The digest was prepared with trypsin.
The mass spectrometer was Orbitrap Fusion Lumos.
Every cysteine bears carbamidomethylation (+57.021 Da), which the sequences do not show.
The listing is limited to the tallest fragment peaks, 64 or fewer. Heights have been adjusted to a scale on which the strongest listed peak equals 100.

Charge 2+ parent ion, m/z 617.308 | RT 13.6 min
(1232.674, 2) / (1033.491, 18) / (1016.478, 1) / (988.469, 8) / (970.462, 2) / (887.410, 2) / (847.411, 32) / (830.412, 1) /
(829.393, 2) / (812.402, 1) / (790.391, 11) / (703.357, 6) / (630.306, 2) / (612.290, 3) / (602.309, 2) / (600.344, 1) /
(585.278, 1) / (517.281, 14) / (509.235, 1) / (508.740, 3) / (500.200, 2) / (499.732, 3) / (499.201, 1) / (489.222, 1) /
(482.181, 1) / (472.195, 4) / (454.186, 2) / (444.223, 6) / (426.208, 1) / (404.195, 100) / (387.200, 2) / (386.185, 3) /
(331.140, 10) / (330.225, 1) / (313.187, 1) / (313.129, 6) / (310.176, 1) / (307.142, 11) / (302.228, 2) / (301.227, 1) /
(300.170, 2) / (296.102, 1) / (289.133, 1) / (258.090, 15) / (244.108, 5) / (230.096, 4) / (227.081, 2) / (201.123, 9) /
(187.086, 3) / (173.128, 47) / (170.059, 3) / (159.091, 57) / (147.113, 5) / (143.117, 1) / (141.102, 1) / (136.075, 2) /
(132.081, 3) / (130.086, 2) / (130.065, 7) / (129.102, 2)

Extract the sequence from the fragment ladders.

The precursor is at m/z 617.308, its charge is 2+, and its neutral mass is 1232.601 Da.

y-ion series, C-terminus onward, starting at 19.018 (water plus a proton):
y1 147.113: +128.095 = K
y2 307.142: +160.029 = C(+57.02)
y3 404.195: +97.053 = P
y4 517.281: +113.086 = L/I
y5 703.357: +186.076 = W
y6 790.391: +87.034 = S
y7 847.411: +57.020 = G
y8 1033.491: +186.080 = W
Beyond the last y ion, up to the whole peptide (MH+): 200.12 = tentatively L/I + S, or T + V, order unknown

Take a proton (1.007) as the start and read the b series from the N-terminus:
b2 201.123: +200.116 = tentatively L/I + S, or T + V, order unknown
b3 387.200: +186.077 = W
b4 444.223: +57.023 = G
b? 830.412: +386.189 = residues left unassigned
The whole peptide (MH+ - H2O) lies 385.19 above the last b ion, matching residues left unassigned

That gives [200.116]WGSWLPCK; these steps do not settle the rest. Mass does not tell L from I, so L stands for either.

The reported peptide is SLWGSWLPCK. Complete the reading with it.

SL weighs 200.116, for the gap of 200.116.
The peptide's calculated mass is 1232.601 Da.

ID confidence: near certain
Labelled peaks:
| m/z | ion |
|---|---|
| 404.195 | y3 |
| 159.091 | Imm-W |
| 173.128 | a2 |
| 847.411 | y7 |
| 1033.491 | y8 |
| 258.090 | internal-PC |
| 517.281 | y4 |
| 307.142 | y2 |
| 790.391 | y6 |
| 331.140 | internal-WGS |
| 201.123 | b2 |
| 313.129 | internal-WGS-H2O |
| 703.357 | y5 |
| 444.223 | b4 |
| 147.113 | y1 |
| 244.108 | internal-WG |
| 230.096 | internal-PC-CO |
| 386.185 | y3-H2O |
| 508.740 | y8-NH3++ |
| 387.200 | b3 |
| 130.086 | y1-NH3 |
| 300.170 | internal-LW |
| 129.102 | y1-H2O |
| 829.393 | y7-H2O |
| 812.402 | b7-H2O |
| 289.133 | y2-H2O |
| 426.208 | b4-H2O |
| 830.412 | b7 |